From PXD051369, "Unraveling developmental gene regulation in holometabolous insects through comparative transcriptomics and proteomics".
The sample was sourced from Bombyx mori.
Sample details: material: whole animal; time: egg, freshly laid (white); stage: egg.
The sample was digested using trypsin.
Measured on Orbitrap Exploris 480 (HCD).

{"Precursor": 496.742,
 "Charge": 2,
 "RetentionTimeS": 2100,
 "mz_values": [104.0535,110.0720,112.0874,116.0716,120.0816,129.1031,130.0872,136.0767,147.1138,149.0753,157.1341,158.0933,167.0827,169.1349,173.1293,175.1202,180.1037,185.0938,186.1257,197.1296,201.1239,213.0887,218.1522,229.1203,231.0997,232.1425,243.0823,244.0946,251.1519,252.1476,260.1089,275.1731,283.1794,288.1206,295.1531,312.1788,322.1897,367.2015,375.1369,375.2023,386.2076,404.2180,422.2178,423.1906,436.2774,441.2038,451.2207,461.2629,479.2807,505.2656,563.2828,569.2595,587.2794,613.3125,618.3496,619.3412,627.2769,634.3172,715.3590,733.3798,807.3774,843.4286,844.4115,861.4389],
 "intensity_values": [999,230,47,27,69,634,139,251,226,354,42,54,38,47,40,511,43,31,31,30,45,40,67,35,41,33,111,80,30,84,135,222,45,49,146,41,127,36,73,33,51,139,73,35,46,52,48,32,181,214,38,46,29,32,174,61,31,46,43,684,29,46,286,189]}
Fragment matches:
y1+	147.11
y2+	218.15
y3+	275.17
y4+	404.22
y5+	505.27
y6+	618.35
y7+	733.38
y8+	861.44
b2+	260.11
b3+	375.14
y1-H2O+	129.10
y1-NH3+	130.09
y2-NH3+	201.12
y4-H2O+	386.21
y8-H2O+	843.43
y8-NH3+	844.41
y8-H2O++	422.22
b2-NH3+	243.08
internal TE-H2O	213.09
internal DL	229.12
internal TE	231.10
internal QD	244.09
internal TEG	288.12
imm. M	104.05
Putative peptide: MQDLTEGAK (confidence 0.99)
Modified residues: none
Chemical formula: C40H69N11O16S
Calculated monoisotopic mass: 991.4644 Da
Matched intensity: 60%
Bonds covered: 8 of 8
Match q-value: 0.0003
From protein: Eukaryotic translation initiation factor 5 (733088, Q0ZB74)
Organism: Bombyx mori